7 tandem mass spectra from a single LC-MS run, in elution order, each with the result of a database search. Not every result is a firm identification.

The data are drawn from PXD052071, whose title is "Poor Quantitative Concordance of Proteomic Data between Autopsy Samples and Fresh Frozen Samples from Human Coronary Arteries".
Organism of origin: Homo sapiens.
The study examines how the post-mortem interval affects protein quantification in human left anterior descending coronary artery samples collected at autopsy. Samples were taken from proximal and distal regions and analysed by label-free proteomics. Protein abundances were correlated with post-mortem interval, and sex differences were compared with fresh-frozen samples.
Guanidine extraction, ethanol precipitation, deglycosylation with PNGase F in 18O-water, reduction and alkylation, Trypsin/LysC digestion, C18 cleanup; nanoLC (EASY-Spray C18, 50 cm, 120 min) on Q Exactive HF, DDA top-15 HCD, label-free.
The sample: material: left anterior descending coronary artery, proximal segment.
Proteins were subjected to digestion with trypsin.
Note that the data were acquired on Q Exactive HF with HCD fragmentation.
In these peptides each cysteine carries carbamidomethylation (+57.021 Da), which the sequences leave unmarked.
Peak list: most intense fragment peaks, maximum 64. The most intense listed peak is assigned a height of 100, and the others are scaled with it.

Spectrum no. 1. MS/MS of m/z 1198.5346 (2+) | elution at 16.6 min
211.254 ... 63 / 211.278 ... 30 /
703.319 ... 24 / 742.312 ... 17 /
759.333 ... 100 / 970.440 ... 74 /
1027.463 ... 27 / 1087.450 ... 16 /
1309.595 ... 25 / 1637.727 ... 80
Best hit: GESGNKGEP[+15.9949]GSAGPQGPP[+15.9949]GPSGEEGK - 35%; something else - 65%
Assigned peaks:
211.254 ... 63 (unassigned) / 211.278 ... 30 (unassigned) /
703.319 ... 24 (y7+) / 742.312 ... 17 (unassigned) /
759.333 ... 100 (unassigned) / 970.440 ... 74 (y10+) /
1027.463 ... 27 (y11+) / 1087.450 ... 16 (b12+) /
1309.595 ... 25 (y14+) / 1637.727 ... 80 (y18+)

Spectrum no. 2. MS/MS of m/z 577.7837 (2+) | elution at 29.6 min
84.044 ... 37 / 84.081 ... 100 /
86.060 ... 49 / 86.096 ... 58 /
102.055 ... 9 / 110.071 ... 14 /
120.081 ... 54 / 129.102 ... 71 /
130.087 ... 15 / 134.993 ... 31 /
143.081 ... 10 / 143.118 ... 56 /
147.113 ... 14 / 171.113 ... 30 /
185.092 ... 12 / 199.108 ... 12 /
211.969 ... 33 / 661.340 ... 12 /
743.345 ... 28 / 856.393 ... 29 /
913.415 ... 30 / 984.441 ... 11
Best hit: GLAGP[+15.9949]P[+15.9949]GMP[+15.9949]GPR - 25%; something else - 75%
Assigned peaks:
84.044 ... 37 (unassigned) / 84.081 ... 100 (unassigned) /
86.060 ... 49 (unassigned) / 86.096 ... 58 (imm. L/I) /
102.055 ... 9 (unassigned) / 110.071 ... 14 (unassigned) /
120.081 ... 54 (unassigned) / 129.102 ... 71 (unassigned) /
130.087 ... 15 (unassigned) / 134.993 ... 31 (unassigned) /
143.081 ... 10 (unassigned) / 143.118 ... 56 (a2+) /
147.113 ... 14 (unassigned) / 171.113 ... 30 (b2+) /
185.092 ... 12 (unassigned) / 199.108 ... 12 (unassigned) /
211.969 ... 33 (unassigned) / 661.340 ... 12 (unassigned) /
743.345 ... 28 (y7+) / 856.393 ... 29 (y8+) /
913.415 ... 30 (y9+) / 984.441 ... 11 (y10+)

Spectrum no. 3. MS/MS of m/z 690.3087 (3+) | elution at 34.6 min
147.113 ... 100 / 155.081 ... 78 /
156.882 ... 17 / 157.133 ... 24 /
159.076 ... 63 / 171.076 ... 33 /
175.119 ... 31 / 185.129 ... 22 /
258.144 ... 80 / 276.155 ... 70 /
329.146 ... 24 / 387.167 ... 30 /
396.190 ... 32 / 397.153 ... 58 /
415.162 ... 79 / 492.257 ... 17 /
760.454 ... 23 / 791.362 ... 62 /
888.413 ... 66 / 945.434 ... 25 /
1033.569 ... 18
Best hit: GPP[+15.9949]GAP[+15.9949]GEM[+15.9949]GPQGPP[+15.9949]GEP[+15.9949]GFR - 15%; GPP[+15.9949]GAP[+15.9949]GEMGP[+15.9949]QGPP[+15.9949]GEP[+15.9949]GFR - 15%; GP[+15.9949]P[+15.9949]GAP[+15.9949]GEMGPQGPP[+15.9949]GEP[+15.9949]GFR - 5%; something else - 65%
Same sequence; the site is what is uncertain.
Assigned peaks (first sequence):
147.113 ... 100 (unassigned) / 155.081 ... 78 (b2+) /
156.882 ... 17 (unassigned) / 157.133 ... 24 (unassigned) /
159.076 ... 63 (unassigned) / 171.076 ... 33 (unassigned) /
175.119 ... 31 (y1+) / 185.129 ... 22 (unassigned) /
258.144 ... 80 (unassigned) / 276.155 ... 70 (unassigned) /
329.146 ... 24 (unassigned) / 387.167 ... 30 (unassigned) /
396.190 ... 32 (b5+) / 397.153 ... 58 (unassigned) /
415.162 ... 79 (unassigned) / 492.257 ... 17 (y4+) /
760.454 ... 23 (unassigned) / 791.362 ... 62 (y7+) /
888.413 ... 66 (y8+) / 945.434 ... 25 (y9+) /
1033.569 ... 18 (unassigned)

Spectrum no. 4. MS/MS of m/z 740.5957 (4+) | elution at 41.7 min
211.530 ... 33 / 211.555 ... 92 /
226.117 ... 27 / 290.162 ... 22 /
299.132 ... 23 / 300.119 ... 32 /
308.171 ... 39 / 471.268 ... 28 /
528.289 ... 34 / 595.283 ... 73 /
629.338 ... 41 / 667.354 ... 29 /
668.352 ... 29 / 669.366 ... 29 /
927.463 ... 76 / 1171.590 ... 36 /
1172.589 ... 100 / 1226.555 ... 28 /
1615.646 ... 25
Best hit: GPP[+15.9949]GAAGAP[+15.9949]GPQGFQGPAGEP[+15.9949]GEP[+15.9949]GQTGPAGAR - 30%; something else - 70%
Assigned peaks:
211.530 ... 33 (unassigned) / 211.555 ... 92 (unassigned) /
226.117 ... 27 (int(GPA)) / 290.162 ... 22 (unassigned) /
299.132 ... 23 (unassigned) / 300.119 ... 32 (int(GEP[+15.9949])) /
308.171 ... 39 (unassigned) / 471.268 ... 28 (y5+) /
528.289 ... 34 (y6+) / 595.283 ... 73 (b8+) /
629.338 ... 41 (y7+) / 667.354 ... 29 (unassigned) /
668.352 ... 29 (unassigned) / 669.366 ... 29 (unassigned) /
927.463 ... 76 (y10+) / 1171.590 ... 36 (unassigned) /
1172.589 ... 100 (unassigned) / 1226.555 ... 28 (unassigned) /
1615.646 ... 25 (unassigned)

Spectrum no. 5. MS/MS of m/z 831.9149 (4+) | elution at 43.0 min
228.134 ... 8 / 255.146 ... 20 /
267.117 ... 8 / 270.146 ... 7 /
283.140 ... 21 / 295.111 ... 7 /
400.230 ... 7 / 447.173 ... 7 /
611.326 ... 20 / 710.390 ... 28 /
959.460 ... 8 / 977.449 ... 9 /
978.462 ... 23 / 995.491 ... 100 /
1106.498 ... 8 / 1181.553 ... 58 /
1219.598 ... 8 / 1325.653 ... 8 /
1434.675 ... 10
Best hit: GPAGPMGLTGRP[+15.9949]GPVGP[+15.9949]P[+15.9949]GSGGLKGEP[+15.9949]GDVGPQGPR - 15%; GPAGPMGLTGRP[+15.9949]GP[+15.9949]VGPP[+15.9949]GSGGLKGEP[+15.9949]GDVGPQGPR - 15%; something else - 70%
Same sequence; the site is what is uncertain.
Assigned peaks (first sequence):
228.134 ... 8 (int(GGL)) / 255.146 ... 20 (y2-NH3+) /
267.117 ... 8 (unassigned) / 270.146 ... 7 (int(VGP[+15.9949])) /
283.140 ... 21 (b4+) / 295.111 ... 7 (unassigned) /
400.230 ... 7 (unassigned) / 447.173 ... 7 (unassigned) /
611.326 ... 20 (y6+) / 710.390 ... 28 (y7+) /
959.460 ... 8 (unassigned) / 977.449 ... 9 (unassigned) /
978.462 ... 23 (y10-NH3+) / 995.491 ... 100 (b11+) /
1106.498 ... 8 (unassigned) / 1181.553 ... 58 (y12+) /
1219.598 ... 8 (unassigned) / 1325.653 ... 8 (unassigned) /
1434.675 ... 10 (b32++)

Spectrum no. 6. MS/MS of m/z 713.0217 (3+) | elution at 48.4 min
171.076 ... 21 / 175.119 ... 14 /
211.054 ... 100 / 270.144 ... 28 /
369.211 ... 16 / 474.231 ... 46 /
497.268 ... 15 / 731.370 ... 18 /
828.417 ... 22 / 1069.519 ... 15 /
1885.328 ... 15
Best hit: GEP[+15.9949]GVVGAVGTAGPSGPSGLP[+15.9949]GER - 40%; something else - 60%
Assigned peaks:
171.076 ... 21 (unassigned) / 175.119 ... 14 (y1+) /
211.054 ... 100 (unassigned) / 270.144 ... 28 (int(P[+15.9949]GV)) /
369.211 ... 16 (int(P[+15.9949]GVV)) / 474.231 ... 46 (y4+) /
497.268 ... 15 (int(P[+15.9949]GVVGA)) / 731.370 ... 18 (y7+) /
828.417 ... 22 (y8+) / 1069.519 ... 15 (y11+) /
1885.328 ... 15 (unassigned)

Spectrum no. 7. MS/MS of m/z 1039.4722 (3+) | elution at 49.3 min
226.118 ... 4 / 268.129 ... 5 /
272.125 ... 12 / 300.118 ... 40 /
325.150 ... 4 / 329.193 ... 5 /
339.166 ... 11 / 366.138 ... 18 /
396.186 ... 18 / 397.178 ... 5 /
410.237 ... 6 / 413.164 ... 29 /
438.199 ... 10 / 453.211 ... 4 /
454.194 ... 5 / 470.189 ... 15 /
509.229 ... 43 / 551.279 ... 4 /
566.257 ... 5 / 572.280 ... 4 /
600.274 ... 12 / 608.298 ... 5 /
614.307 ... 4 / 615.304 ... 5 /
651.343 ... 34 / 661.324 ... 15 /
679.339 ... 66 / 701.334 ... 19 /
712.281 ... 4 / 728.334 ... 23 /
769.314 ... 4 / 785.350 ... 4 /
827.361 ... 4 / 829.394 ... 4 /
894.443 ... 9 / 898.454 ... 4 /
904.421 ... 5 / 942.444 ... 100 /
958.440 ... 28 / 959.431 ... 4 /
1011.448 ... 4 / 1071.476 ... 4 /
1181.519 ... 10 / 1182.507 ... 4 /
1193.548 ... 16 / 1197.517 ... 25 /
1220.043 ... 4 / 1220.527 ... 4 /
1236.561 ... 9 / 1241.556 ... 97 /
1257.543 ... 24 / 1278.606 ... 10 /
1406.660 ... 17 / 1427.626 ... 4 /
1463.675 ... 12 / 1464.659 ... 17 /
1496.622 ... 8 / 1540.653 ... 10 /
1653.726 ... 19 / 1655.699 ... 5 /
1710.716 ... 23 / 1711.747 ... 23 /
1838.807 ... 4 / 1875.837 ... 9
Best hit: GLP[+15.9949]GP[+15.9949]PGAP[+15.9949]GPQGFQGP[+15.9949]P[+15.9949]GEP[+15.9949]GEP[+15.9949]GASGPMGPR - 40%; something else - 60%
Assigned peaks:
226.118 ... 4 (int(PQ)) / 268.129 ... 5 (int(GP[+15.9949]P)) /
272.125 ... 12 (unassigned) / 300.118 ... 40 (int(P[+15.9949]GE)) /
325.150 ... 4 (int(GP[+15.9949]PG)) / 329.193 ... 5 (y3+) /
339.166 ... 11 (int(P[+15.9949]PGA)) / 366.138 ... 18 (unassigned) /
396.186 ... 18 (int(P[+15.9949]GPQ)) / 397.178 ... 5 (unassigned) /
410.237 ... 6 (unassigned) / 413.164 ... 29 (int(P[+15.9949]P[+15.9949]GE)) /
438.199 ... 10 (int(P[+15.9949]GP[+15.9949]PG)) / 453.211 ... 4 (unassigned) /
454.194 ... 5 (unassigned) / 470.189 ... 15 (int(P[+15.9949]GEP[+15.9949]G)) /
509.229 ... 43 (unassigned) / 551.279 ... 4 (b6+) /
566.257 ... 5 (unassigned) / 572.280 ... 4 (unassigned) /
600.274 ... 12 (int(P[+15.9949]GPQGF)) / 608.298 ... 5 (b7+) /
614.307 ... 4 (y6+) / 615.304 ... 5 (unassigned) /
651.343 ... 34 (a8+) / 661.324 ... 15 (b8-H2O+) /
679.339 ... 66 (b8+) / 701.334 ... 19 (y7+) /
712.281 ... 4 (unassigned) / 728.334 ... 23 (unassigned) /
769.314 ... 4 (unassigned) / 785.350 ... 4 (unassigned) /
827.361 ... 4 (y17++) / 829.394 ... 4 (y9+) /
894.443 ... 9 (unassigned) / 898.454 ... 4 (unassigned) /
904.421 ... 5 (unassigned) / 942.444 ... 100 (y10+) /
958.440 ... 28 (unassigned) / 959.431 ... 4 (unassigned) /
1011.448 ... 4 (unassigned) / 1071.476 ... 4 (y11+) /
1181.519 ... 10 (unassigned) / 1182.507 ... 4 (unassigned) /
1193.548 ... 16 (unassigned) / 1197.517 ... 25 (unassigned) /
1220.043 ... 4 (unassigned) / 1220.527 ... 4 (unassigned) /
1236.561 ... 9 (unassigned) / 1241.556 ... 97 (y13+) /
1257.543 ... 24 (unassigned) / 1278.606 ... 10 (b14+) /
1406.660 ... 17 (b15+) / 1427.626 ... 4 (y15+) /
1463.675 ... 12 (b16+) / 1464.659 ... 17 (y31-H2O++) /
1496.622 ... 8 (unassigned) / 1540.653 ... 10 (y16+) /
1653.726 ... 19 (y17+) / 1655.699 ... 5 (unassigned) /
1710.716 ... 23 (y18+) / 1711.747 ... 23 (unassigned) /
1838.807 ... 4 (y19+) / 1875.837 ... 9 (b20+)